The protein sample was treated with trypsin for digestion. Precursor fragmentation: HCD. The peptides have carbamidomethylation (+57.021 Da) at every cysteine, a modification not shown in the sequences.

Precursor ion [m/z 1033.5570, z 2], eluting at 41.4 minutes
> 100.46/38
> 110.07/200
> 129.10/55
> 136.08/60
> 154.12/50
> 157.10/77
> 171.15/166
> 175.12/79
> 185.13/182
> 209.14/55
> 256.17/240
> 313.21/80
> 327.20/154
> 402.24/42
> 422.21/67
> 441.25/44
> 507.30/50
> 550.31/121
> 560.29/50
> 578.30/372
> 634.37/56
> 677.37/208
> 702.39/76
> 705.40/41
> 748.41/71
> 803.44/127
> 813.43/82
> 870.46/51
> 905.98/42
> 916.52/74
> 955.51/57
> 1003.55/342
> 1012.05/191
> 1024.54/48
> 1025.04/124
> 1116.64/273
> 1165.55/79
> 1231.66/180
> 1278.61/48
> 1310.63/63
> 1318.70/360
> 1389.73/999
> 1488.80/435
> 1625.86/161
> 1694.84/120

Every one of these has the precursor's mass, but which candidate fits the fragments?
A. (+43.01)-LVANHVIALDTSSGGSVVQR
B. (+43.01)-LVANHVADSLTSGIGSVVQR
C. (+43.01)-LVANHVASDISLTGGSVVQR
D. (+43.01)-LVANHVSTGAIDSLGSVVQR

Final answer: C, (+43.01)-LVANHVASDISLTGGSVVQR. Ion matches (b and y): 16 for A, 19 for B, 23 for C and 15 for D.

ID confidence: highly likely
Annotation: 175.12 y1 | 402.24 y3 | 702.39 y7 | 803.44 y8 | 916.52 y9 | 1003.55 y10 | 1116.64 y11 | 1231.66 y12 | 1318.70 y13 | 1389.73 y14 | 1488.80 y15 | 1625.86 y16 | 813.43 y16^2 | 870.46 y17^2 | 905.98 y18^2 | 955.51 y19^2 | 157.10 b1 | 256.17 b2 | 327.20 b3 | 441.25 b4 | 578.30 b5 | 677.37 b6 | 748.41 b7 | 550.31 y11-NH3^2 | 560.29 b5-H2O | 129.10 a1 | 1024.54 prec-H2O^2 | 1025.04 prec-NH3^2 | 422.21 VANH internal | 110.07 imm. H